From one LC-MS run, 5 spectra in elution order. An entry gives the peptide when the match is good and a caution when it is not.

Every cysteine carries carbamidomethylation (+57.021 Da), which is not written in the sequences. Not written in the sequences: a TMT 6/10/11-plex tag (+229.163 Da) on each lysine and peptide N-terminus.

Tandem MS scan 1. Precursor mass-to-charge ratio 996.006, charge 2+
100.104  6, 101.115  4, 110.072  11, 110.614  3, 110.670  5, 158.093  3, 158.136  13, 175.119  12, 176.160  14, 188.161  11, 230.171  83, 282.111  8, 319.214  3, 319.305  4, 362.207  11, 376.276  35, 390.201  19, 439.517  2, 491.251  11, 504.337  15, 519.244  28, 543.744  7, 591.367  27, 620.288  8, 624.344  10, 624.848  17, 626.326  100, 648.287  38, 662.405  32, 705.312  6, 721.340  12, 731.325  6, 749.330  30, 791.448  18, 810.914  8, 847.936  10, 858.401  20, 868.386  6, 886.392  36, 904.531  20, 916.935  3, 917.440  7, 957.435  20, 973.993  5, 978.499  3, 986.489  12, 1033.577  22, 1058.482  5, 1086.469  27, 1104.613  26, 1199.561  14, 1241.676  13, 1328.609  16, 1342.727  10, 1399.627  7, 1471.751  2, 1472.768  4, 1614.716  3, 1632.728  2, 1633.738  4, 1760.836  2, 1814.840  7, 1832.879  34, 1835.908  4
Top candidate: CEETHAELEASQK via the M+1 peak (very high)
Intensity explained: 67%
Fragment assignments: imm H 110.072; tag ion 230.171; a(1) 362.207; y(1) 376.276; b(1) 390.201; a(2) 491.251; y(2) 504.337; b(2) 519.244; b(7)²⁺ 543.744; y(3) 591.367; a(3) 620.288; b(3) 648.287; y(4) 662.405; a(4) 721.340; b(4)-H2O 731.325; b(4) 749.330; y(5) 791.448; a(5) 858.401; b(5)-H2O 868.386; b(5) 886.392; y(6) 904.531; b(6) 957.435; prec-H2O²⁺ 986.489; y(7) 1033.577; a(7) 1058.482; b(7) 1086.469; y(8) 1104.613; b(8) 1199.561; y(9) 1241.676; b(9) 1328.609; y(10) 1342.727; b(10) 1399.627; y(11) 1471.751; b(12) 1614.716

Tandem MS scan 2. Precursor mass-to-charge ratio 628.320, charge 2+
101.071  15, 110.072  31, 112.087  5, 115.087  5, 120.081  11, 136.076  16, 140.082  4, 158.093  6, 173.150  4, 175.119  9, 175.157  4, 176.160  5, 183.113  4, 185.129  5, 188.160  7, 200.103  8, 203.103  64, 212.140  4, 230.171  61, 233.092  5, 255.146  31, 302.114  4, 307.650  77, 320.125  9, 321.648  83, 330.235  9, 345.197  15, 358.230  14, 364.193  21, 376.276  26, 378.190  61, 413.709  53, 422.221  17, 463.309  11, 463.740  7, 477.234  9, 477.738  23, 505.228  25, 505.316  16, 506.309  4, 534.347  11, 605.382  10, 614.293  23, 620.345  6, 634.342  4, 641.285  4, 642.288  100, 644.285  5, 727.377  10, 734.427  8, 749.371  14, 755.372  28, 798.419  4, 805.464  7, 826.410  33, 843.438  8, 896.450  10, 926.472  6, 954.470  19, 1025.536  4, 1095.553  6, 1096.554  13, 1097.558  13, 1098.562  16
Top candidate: DCHLAQVPS (very high)
Intensity explained: 52%
Fragment assignments: imm Q 101.071; imm H 110.072; internal-LA 185.129; internal-AQ 200.103; y(2) 203.103; tag ion 230.171; b(1) 345.197; b(4)²⁺ 378.190; b(5)²⁺ 413.709; a(2) 477.234; b(6)²⁺ 477.738; b(2) 505.228; a(3) 614.293; b(3) 642.288; a(4) 727.377; b(4) 755.372; a(5) 798.419; b(5) 826.410; a(6) 926.472; b(6) 954.470

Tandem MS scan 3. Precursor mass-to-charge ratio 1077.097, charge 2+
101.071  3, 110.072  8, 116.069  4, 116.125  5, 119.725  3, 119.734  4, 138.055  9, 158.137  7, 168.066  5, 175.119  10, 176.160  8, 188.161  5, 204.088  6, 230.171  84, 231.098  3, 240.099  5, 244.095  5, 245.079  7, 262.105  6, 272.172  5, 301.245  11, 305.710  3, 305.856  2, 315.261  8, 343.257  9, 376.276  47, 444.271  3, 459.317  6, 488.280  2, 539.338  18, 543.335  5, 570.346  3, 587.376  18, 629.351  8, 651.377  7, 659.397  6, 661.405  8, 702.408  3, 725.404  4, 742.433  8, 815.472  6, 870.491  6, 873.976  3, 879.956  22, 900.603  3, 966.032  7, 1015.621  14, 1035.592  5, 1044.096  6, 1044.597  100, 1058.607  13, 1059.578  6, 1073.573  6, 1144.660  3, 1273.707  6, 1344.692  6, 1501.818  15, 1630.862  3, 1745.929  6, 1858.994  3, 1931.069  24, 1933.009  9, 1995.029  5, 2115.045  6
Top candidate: IAEKDEEIDQM[Oxidation]K via the M+1 peak (very high)
Intensity explained: 55%
Fragment assignments: imm Q 101.071; tag ion 230.171; a(1) 315.261; b(1) 343.257; y(1) 376.276; y(2)-CH4SO 459.317; b(3) 543.335; y(3)-CH4SO 587.376; y(3) 651.377; b(11)-H2O²⁺ 879.956; b(5) 1015.621; prec-CH4SO²⁺ 1044.597; y(7)-CH4SO 1073.573; b(6) 1144.660; b(7) 1273.707; b(9) 1501.818; y(11)-CH4SO 1745.929

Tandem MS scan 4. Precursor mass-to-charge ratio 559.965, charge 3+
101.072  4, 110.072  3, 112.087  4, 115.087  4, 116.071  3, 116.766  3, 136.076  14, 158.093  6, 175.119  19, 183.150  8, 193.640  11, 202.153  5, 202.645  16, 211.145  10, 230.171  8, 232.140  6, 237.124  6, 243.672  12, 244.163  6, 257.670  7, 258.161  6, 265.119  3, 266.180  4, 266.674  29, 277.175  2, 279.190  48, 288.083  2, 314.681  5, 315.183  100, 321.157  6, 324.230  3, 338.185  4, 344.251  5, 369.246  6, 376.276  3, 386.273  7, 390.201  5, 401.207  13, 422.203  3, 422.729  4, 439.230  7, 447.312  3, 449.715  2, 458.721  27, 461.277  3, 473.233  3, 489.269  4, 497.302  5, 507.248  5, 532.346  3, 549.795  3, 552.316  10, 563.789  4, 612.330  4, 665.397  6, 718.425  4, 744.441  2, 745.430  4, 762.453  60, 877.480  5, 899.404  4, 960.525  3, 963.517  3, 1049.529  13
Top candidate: RQN[Deamidated]GDDPLLTYR (very high)
Intensity explained: 66%
Fragment assignments: imm Q 101.072; imm R-NH3 112.087; imm Y 136.076; y(1)-NH3 158.093; y(1) 175.119; internal-PL-CO 183.150; b(1)²⁺ 193.640; internal-PL 211.145; tag ion 230.171; internal-TY-CO 237.124; b(2)²⁺ 257.670; internal-TY 265.119; internal-N[Deamidated]GD 288.083; b(3)²⁺ 315.183; y(2)-NH3 321.157; internal-PLL 324.230; y(2) 338.185; b(1) 386.273; b(5)²⁺ 401.207; y(3)-NH3 422.203; y(3) 439.230; b(6)-H2O²⁺ 449.715; b(6)²⁺ 458.721; b(2)-NH3 497.302; b(7)²⁺ 507.248; y(4) 552.316; b(8)²⁺ 563.789; b(3)-NH3 612.330; y(5) 665.397; y(6)-H2O 744.441; y(6)-NH3 745.430; y(6) 762.453; y(7) 877.480; b(6)-NH3 899.404; y(9) 1049.529

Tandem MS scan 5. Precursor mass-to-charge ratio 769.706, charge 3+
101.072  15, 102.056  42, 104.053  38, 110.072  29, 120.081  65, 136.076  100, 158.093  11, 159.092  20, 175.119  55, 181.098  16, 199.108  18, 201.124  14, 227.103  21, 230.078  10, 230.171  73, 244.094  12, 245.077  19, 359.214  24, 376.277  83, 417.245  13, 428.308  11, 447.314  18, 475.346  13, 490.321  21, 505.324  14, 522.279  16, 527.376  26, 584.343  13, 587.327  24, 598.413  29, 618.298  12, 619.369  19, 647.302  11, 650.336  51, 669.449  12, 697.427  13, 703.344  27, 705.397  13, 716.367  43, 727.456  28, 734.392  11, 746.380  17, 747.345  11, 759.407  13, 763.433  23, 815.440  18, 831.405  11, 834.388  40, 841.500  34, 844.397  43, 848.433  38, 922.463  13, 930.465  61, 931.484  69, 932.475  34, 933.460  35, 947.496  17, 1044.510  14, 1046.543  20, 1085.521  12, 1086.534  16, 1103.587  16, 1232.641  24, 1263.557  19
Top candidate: EYQLN[Deamidated]DSAAYYLNDLER (low); or EYQLNDSAAYYLNDLER via the M+1 peak (very low)
Fragment assignments (top candidate): imm Q 101.072; imm E 102.056; imm Y 136.076; y(1)-NH3 158.093; y(1) 175.119; tag ion 230.171; b(1) 359.214; y(3) 417.245; b(2) 522.279; b(3) 650.336; y(6) 759.407; b(4) 763.433; y(7) 922.463; y(8) 1085.521

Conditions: Organism(s): Homo sapiens. The sample: run type: fraction series; material: synovial tissue; mixed groups: rheumatoid arthritis pools and osteoarthritis pools; extract: high pH reversed-phase peptide fraction. Proteolysis was carried out with trypsin. Fragment spectra were generated by HCD and measured on Q Exactive.